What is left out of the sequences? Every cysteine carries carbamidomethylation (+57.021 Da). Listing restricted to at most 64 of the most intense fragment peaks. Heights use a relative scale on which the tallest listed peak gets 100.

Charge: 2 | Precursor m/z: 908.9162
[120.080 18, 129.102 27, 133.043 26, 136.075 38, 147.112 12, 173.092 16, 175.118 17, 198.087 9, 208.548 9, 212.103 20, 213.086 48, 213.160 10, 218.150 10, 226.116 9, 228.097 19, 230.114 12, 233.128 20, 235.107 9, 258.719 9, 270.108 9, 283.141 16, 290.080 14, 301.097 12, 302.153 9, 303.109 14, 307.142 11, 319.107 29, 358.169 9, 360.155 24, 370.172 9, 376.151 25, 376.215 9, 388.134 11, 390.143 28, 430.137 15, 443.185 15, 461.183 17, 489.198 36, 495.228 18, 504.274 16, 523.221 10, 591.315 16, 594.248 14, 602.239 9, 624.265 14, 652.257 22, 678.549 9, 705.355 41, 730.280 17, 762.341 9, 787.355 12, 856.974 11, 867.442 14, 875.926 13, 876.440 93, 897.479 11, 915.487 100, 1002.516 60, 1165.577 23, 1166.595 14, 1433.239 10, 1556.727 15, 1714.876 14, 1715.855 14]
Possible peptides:
1. YPDFEYSPLGGSGAGTAK (prob. 90%)
Elemental formula: C82H117N19O28; Monoisotopic mass: 1815.8315 Da; Error: -7.5 ppm; Share of listed intensity explained: 46%; Cleavages seen: 12 of 17; Observed mass: 1815.818 Da; Order taken from the database: Y1-P2, P8-L9, G13-A14, G15-T16
Identified fragments: 915.49 y11, 1002.52 y12, 705.36 y9, 136.08 imm Y, 489.20 int. PDFE, 129.10 y1-H2O, 376.15 b3, 360.16 int. PDF, 1165.58 y13, 652.26 b5, 233.13 a2, 212.10 int. AGT-H2O, 120.08 imm F, 504.27 y6, 591.32 y7, 1556.73 y16, 624.27 a5, 230.11 int. AGT, 147.11 y1, 897.48 y11-H2O, 523.22 b4, 218.15 y2, 376.22 y4

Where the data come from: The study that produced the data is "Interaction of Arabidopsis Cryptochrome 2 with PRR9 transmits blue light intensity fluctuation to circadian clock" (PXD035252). Sample: Arabidopsis thaliana. Conditions of this sample: genotype: PRR9:PRR9-GFP transgenic; material: seedlings; treatment: blue light 40 µmol m-2 s-1; time: 5 h blue light from ZT0 (ZT5); medium: MS medium with 3% sucrose; extract: GFP-Trap immunoprecipitation of PRR9-GFP, on-bead trypsin digest. Cleavage enzyme: trypsin. The fragmentation method was HCD, and the measurements were made on Orbitrap Fusion Lumos.